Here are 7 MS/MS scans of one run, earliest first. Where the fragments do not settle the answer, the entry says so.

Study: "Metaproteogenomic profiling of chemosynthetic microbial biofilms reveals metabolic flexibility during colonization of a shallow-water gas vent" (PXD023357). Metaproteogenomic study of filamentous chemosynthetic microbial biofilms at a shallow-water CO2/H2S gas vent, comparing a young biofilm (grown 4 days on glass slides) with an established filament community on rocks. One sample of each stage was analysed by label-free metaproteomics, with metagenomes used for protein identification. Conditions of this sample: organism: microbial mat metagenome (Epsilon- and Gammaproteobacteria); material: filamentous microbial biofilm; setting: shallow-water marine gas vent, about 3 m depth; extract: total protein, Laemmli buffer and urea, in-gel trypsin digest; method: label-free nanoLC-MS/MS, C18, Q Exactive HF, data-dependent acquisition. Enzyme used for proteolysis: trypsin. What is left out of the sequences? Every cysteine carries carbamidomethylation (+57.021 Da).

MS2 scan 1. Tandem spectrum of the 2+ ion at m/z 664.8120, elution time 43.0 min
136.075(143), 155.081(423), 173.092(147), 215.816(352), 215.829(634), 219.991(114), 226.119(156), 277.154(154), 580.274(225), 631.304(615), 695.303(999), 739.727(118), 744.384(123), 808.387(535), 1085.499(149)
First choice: ATANYLN[Deamidated]SQM[Oxidation]AK (very likely, 85%); alternatively something else (long shot, 15%)
Calculated mass: 1327.6078 Da
Order taken from the database: A1-T2, N4-Y5, S8-K12
Fragment annotation: y5 = 580.27, y6 = 695.30, y7 = 808.39, y9 = 1085.50, b2 = 173.09, y6-CH4SO = 631.30, y7-CH4SO = 744.38, b2-H2O = 155.08, b3-H2O = 226.12, internal-YL = 277.15, immonium Y = 136.08

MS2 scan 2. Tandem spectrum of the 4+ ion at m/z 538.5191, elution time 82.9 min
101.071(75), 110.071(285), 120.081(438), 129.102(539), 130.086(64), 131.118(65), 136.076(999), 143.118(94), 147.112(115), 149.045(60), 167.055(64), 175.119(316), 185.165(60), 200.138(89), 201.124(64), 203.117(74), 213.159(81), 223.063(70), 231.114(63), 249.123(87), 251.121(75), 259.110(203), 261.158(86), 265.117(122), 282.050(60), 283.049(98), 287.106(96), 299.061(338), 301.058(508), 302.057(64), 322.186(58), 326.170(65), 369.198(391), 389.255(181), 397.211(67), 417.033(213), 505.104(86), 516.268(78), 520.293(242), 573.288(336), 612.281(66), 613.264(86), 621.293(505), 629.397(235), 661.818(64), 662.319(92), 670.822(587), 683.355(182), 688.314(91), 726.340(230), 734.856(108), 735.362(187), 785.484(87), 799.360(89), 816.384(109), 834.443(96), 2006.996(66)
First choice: KLFMYQVGRPNEN[Deamidated]GFGHR (near certain, 99%)
Calculated mass: 2150.0480 Da
Order taken from the database: K1-F3, G8-E12, G16-H17
Fragment annotation: y1 = 175.12, y3 = 369.20, y4 = 516.27, y5 = 573.29, y6 = 688.31, y11++ = 621.29, y12++ = 670.82, y13++ = 734.86, y14++ = 816.38, b3 = 389.26, b4 = 520.29, b5 = 683.36, y11-H2O++ = 612.28, y12-H2O++ = 661.82, y12-NH3++ = 662.32, y13-NH3++ = 726.34, internal-LF = 261.16, immonium Q = 101.07, immonium H = 110.07, immonium F = 120.08, immonium Y = 136.08, y13++ isotope = 735.36

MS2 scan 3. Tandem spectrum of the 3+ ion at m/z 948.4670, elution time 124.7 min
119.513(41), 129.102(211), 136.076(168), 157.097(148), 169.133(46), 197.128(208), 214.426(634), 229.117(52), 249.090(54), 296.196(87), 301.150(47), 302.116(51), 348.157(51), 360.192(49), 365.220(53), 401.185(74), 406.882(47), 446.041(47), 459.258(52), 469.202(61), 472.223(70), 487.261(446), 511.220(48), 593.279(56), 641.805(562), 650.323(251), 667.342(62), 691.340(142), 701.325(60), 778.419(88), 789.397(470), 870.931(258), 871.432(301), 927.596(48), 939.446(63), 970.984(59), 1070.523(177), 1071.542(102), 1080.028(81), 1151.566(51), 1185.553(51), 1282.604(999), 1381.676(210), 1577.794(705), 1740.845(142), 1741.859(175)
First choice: GVLN[Deamidated]GTAAAM[Oxidation]TVYPVVPDYEKYPGTGR (very likely, 90%)
Calculated mass: 2842.3847 Da
Order taken from the database: G1-V2, L3-A8, A9-M10, T11-V12, P14-V15, Y19-E20, P23-R27
Fragment annotation: y5 = 487.26, y6 = 650.32, y7 = 778.42, y9 = 1070.52, y10 = 1185.55, y10++ = 593.28, y11 = 1282.60, y11++ = 641.81, y12 = 1381.68, y12++ = 691.34, y14 = 1577.79, y14++ = 789.40, y15 = 1740.85, y15++ = 870.93, y17++ = 970.98, y19++ = 1080.03, b2 = 157.10, b8-H2O = 667.34, a2 = 129.10, internal-PV-CO = 169.13, internal-PV = 197.13, internal-LN[Deamidated] = 229.12, internal-M[Oxidation]T = 249.09, internal-PVV = 296.20, internal-GTAA = 301.15, internal-M[Oxidation]TV = 348.16, internal-VYP = 360.19, internal-VYPV = 459.26, internal-M[Oxidation]TVY = 511.22, immonium Y = 136.08, y15++ isotope = 871.43, y15 isotope = 1741.86

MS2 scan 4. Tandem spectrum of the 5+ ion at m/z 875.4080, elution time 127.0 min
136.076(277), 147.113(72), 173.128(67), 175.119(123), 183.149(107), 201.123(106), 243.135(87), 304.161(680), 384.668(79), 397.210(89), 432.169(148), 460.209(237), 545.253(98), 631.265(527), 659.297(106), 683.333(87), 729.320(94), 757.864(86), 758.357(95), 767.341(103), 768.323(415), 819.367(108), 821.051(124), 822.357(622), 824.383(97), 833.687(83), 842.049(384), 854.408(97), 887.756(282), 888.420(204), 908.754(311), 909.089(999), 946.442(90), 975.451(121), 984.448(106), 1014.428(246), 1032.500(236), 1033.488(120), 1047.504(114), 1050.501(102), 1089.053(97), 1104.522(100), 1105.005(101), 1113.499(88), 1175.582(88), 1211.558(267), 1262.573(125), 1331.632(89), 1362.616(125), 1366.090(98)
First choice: MYHINYPLADGSGNITVATTRPETYFGDTAVM[Oxidation]VHPDDER isolated at M+3 (toss-up, 55%); alternatively MYHINYPLADGSGN[Deamidated]ITVATTRPETYFGDTAVM[Oxidation]VHPDDER isolated at M+2 (long shot, 35%)
Fragment annotation for the first candidate: y1 = 175.12, y2 = 304.16, y5 = 631.27, y6 = 768.32, y6++ = 384.67, y8 = 1014.43, y9 = 1113.50, y13++ = 729.32, y22++ = 1262.57, y22+++ = 842.05, y24+++ = 908.75, y25+++ = 946.44, y26+++ = 984.45, b3 = 432.17, b4 = 545.25, b5 = 659.30, b6 = 822.36, b7++ = 460.21, b8 = 1032.50, b12 = 1362.62, b14++ = 767.34, internal-TV-CO = 173.13, internal-TV = 201.12, internal-PLAD = 397.21, immonium Y = 136.08, y24+++ isotope = 909.09

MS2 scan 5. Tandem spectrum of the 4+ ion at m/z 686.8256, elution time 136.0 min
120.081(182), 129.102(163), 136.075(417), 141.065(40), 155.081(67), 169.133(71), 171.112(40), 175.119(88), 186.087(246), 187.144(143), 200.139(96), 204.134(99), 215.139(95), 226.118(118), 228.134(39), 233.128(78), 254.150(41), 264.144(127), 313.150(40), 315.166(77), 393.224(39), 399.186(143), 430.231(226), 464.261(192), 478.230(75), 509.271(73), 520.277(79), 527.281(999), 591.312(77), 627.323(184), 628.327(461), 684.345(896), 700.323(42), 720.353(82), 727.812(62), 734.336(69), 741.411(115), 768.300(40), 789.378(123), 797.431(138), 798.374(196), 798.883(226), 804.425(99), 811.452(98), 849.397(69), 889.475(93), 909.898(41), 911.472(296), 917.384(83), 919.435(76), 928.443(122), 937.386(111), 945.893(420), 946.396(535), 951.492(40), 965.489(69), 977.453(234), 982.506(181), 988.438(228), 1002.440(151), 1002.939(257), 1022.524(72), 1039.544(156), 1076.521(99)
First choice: ANLGPADYSPYPVATYDGILTPPEGK plus a calcium ion in place of two protons (+37.947 Da), site not determined (toss-up, 40%); alternatively something else (toss-up, 60%)
Fragment annotation: y2 = 204.13, y4 = 430.23, y5 = 527.28, y5++ = 264.14, y6 = 628.33, y7 = 741.41, y13++ = 700.32, y17++ = 928.44, b2 = 186.09, y1-H2O = 129.10, y3-H2O = 315.17, y5-H2O = 509.27, y15-H2O++ = 789.38, y17-H2O++ = 919.44, internal-GPA = 226.12, immonium Y = 136.08

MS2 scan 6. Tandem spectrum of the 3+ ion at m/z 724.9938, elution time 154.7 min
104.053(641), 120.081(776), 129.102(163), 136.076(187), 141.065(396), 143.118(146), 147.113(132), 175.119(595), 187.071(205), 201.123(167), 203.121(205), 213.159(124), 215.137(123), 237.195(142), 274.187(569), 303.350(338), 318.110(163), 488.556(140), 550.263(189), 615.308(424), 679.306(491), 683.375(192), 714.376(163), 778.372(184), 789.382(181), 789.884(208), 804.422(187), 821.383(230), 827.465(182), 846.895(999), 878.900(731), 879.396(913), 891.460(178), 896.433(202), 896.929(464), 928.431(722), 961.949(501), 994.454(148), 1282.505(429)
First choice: ADMVDDEELLELVEM[Oxidation]EVR with a sodium ion in place of a proton (+21.982 Da) (unlocalised) (very likely, 90%)
Fragment annotation: y1 = 175.12, y2 = 274.19, y4 = 550.26, y5 = 679.31, y6 = 778.37, y7 = 891.46, y13++ = 821.38, y14++ = 878.90, y15++ = 928.43, b2 = 187.07, b3 = 318.11, b11 = 1282.51, y5-CH4SO = 615.31, y6-CH4SO = 714.38, y7-CH4SO = 827.47, y13-CH4SO++ = 789.38, y14-CH4SO++ = 846.90, y15-CH4SO++ = 896.43, internal-LV = 213.16, immonium M = 104.05, y13-CH4SO++ isotope = 789.88, y14++ isotope = 879.40

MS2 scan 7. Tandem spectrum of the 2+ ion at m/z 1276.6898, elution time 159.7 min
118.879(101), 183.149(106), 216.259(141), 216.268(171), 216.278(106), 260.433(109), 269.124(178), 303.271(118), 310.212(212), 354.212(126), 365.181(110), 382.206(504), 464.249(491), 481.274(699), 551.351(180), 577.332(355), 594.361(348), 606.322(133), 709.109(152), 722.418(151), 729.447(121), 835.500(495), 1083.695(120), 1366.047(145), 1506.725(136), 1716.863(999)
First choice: GNPLVIQLPIGAEEN[Deamidated]FEGVVDLVK isolated at M+1 (very likely, 90%)
Calculated mass: 2550.3581 Da
Order taken from the database: G1-P3, P9-I10, G11-E17, G18-K24
Fragment annotation: y7 = 729.45, y14 = 1506.73, y16 = 1716.86, b3 = 269.12, b4 = 382.21, b5 = 481.27, b6 = 594.36, b7 = 722.42, b8 = 835.50, b4-NH3 = 365.18, b5-NH3 = 464.25, b6-NH3 = 577.33, a4 = 354.21, internal-PLV = 310.21, internal-PLVIQ = 551.35